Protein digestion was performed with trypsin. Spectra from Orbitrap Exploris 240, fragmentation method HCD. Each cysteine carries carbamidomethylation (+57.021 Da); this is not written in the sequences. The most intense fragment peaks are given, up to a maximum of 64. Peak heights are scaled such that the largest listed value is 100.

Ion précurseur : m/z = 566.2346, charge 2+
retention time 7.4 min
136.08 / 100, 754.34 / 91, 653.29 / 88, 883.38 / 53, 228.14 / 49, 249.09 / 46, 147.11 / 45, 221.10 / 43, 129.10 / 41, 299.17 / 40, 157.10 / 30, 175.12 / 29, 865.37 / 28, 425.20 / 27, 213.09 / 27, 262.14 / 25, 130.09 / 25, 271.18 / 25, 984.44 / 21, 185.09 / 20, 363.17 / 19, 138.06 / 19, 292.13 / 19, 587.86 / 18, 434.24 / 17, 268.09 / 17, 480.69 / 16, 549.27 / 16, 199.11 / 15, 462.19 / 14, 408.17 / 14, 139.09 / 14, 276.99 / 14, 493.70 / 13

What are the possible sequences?
M[+15.9949]TETGGNYDK, probability 0.99

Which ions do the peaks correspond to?
y1-H2O: 129.10
y1-NH3: 130.09
imm(Y): 136.08
y1: 147.11
b2-CH4SO: 185.09
a2: 221.10
b2: 249.09
y2: 262.14
y3: 425.20
y6: 653.29
y7: 754.34
y8-H2O: 865.37
y8: 883.38
y9: 984.44

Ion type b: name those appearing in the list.
b2.

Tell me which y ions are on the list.
y1, y2, y3, y6, y7, y8 and y9.

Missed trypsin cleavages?
No site was missed.

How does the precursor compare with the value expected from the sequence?
The error is -0.3 ppm, given a calculated m/z of 566.2348.